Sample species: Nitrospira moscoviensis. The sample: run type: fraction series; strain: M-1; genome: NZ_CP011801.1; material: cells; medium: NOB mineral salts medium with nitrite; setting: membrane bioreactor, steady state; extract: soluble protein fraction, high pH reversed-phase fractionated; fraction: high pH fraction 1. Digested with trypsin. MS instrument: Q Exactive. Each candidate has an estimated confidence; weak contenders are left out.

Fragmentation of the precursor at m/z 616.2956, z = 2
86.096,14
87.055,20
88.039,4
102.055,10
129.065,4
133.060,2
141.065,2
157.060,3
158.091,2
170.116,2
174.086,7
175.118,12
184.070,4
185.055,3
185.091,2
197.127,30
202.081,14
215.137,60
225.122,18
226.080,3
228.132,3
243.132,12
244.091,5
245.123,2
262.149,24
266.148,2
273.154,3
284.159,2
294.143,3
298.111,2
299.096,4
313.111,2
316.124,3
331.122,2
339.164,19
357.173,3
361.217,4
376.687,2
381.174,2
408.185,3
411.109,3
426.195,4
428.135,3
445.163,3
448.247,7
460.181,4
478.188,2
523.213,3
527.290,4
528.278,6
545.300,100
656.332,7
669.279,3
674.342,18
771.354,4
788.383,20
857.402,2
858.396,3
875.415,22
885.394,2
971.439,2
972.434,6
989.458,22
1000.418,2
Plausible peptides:
1. ELNSNEPSVSR | near certain, 99%
PTMs: none; Calculated monoisotopic mass: 1230.5840 Da; Precursor mass error: -6.0 ppm; Cleavages seen: 9 of 10; Protein's organism: Nitrospira moscoviensis
Identified fragments:
86.096,14 imm(L/I)
87.055,20 imm(N)
88.039,4 ?
102.055,10 a1+
129.065,4 ?
133.060,2 ?
141.065,2 ?
157.060,3 ?
158.091,2 y1-NH3+
170.116,2 ?
174.086,7 int NS-CO
175.118,12 y1+
184.070,4 int NS-H2O
185.055,3 ?
185.091,2 int PS
197.127,30 ?
202.081,14 int NS
215.137,60 a2+
225.122,18 b2-H2O+
226.080,3 int NE-H2O
228.132,3 int LN
243.132,12 b2+
244.091,5 int NE
245.123,2 y2-NH3+
262.149,24 y2+
266.148,2 int PSV-H2O
273.154,3 y5++
284.159,2 int PSV
294.143,3 ?
298.111,2 int NSN-H2O
299.096,4 ?
313.111,2 int SNE-H2O
316.124,3 int NSN
331.122,2 int SNE
339.164,19 b3-H2O+
357.173,3 b3+
361.217,4 y3+
376.687,2 ?
381.174,2 ?
408.185,3 ?
411.109,3 ?
426.195,4 b4-H2O+
428.135,3 ?
445.163,3 int NSNE
448.247,7 y4+
460.181,4 ?
478.188,2 ?
523.213,3 ?
527.290,4 y5-H2O+
528.278,6 y5-NH3+
545.300,100 y5+
656.332,7 y6-H2O+
669.279,3 b6-H2O+
674.342,18 y6+
771.354,4 y7-NH3+
788.383,20 y7+
857.402,2 y8-H2O+
858.396,3 y8-NH3+
875.415,22 y8+
885.394,2 ?
971.439,2 y9-H2O+
972.434,6 y9-NH3+
989.458,22 y9+
1000.418,2 ?